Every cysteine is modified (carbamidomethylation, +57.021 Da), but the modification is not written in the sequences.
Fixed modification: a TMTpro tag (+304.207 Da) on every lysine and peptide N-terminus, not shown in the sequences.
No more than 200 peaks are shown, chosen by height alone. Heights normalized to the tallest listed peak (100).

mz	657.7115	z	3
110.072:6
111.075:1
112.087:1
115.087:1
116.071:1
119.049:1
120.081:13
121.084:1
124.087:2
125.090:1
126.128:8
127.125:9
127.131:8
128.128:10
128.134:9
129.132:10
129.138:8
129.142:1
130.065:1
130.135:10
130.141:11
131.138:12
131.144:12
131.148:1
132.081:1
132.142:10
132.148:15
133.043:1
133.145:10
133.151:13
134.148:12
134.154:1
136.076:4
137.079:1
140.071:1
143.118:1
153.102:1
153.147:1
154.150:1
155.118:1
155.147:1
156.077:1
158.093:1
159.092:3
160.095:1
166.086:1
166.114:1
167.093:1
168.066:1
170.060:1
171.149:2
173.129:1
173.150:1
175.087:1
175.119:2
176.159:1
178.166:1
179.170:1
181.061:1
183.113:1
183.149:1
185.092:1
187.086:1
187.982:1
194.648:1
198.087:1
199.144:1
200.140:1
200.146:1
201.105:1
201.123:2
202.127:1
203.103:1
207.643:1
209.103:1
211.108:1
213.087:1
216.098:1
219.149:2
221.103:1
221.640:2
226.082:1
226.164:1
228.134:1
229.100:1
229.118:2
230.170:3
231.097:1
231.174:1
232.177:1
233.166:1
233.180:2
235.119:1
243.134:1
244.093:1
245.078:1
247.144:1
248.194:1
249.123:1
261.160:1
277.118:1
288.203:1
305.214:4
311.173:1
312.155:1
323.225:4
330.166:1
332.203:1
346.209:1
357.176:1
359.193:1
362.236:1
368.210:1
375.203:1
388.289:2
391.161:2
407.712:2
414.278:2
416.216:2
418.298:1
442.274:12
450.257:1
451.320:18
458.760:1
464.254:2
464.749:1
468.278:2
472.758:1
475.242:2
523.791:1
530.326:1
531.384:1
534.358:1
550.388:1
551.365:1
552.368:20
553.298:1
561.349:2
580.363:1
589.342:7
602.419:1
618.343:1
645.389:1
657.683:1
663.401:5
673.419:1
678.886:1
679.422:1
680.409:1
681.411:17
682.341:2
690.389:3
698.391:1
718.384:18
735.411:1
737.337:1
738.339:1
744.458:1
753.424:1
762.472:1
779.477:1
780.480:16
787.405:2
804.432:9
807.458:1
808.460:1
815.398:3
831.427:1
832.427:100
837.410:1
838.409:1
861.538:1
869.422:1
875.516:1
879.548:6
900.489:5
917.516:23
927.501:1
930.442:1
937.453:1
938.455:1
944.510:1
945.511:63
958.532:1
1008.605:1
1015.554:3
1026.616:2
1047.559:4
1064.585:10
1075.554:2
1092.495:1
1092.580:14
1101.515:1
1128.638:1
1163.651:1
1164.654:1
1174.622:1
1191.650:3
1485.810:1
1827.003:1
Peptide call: HFENLFVVETK, firm, 99%
Mods: only the fixed ones
Chemical formula: C80[13C]14H145N17[15N]4O24
Mass error: +0.2 ppm
Explained intensity: 87%
Backbone bonds with an ion: 10 of 10
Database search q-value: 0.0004
Assignments: y1 451.320; y1(2+) 226.164; y2 552.368; y3 681.411; y4 780.480; y5 879.548; y6 1026.616; b1 442.274; b1(2+) 221.640; b2 589.342; b3 718.384; b4 832.427; b5 945.511; b6 1092.580; b7 1191.650; y2-H2O 534.358; y3-H2O 663.401; y3-H2O(2+) 332.203; y4-H2O 762.472; y5-H2O 861.538; y6-H2O 1008.605; b4-NH3 815.398; b4-H2O(2+) 407.712; b5-H2O 927.501; b5-H2O(2+) 464.254; b5-NH3(2+) 464.749; b6-NH3 1075.554; b7-NH3 1174.622; a1 414.278; a2 561.349; a3 690.389; a4 804.432; a5 917.516; a6 1064.585; a7 1163.651; internal VV-CO 171.149; internal VV 199.144; internal NL-CO 200.140; internal VE-CO 201.123; internal ET-CO 203.103; internal VE-H2O 211.108; internal ET-H2O 213.087; internal EN-CO 216.098; internal FV-CO 219.149; internal EN-H2O 226.082; internal NL 228.134; internal VE 229.118; internal ET 231.097; internal LF-CO 233.166; internal EN 244.093; internal FV 247.144; internal FE-CO 249.123; internal LF 261.160; internal FE 277.118; internal VET-H2O 312.155; internal VET 330.166; internal ENL 357.176; internal NLF 375.203; internal FEN 391.161; Imm-H 110.072; Imm-F 120.081; whole tag 305.214; tag reporter 126.128; tag reporter 127.125; tag reporter 127.131; tag reporter 128.128; tag reporter 128.134; tag reporter 129.132; tag reporter 129.138; tag reporter 129.142; tag reporter 130.135; tag reporter 130.141; tag reporter 131.138; tag reporter 131.144; tag reporter 131.148; tag reporter 132.142; tag reporter 132.148; tag reporter 133.145; tag reporter 133.151; tag reporter 134.148; tag reporter 134.154; Imm-H M+1 111.075; Imm-F M+1 121.084; internal VV M+1 200.146; internal VE-CO M+1 202.127; a7 M+1 1164.654

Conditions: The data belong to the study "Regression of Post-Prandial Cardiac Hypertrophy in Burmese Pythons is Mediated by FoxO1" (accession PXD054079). The origin of the sample is Python bivittatus. Sample details: material: heart ventricle tissue; mixed: pooled feeding timepoints (TMT multiplex). Digested with trypsin. Spectrometer: Q Exactive HF-X. Multiply charged fragments may be listed at their singly charged m/z, since the data were charge-deconvoluted.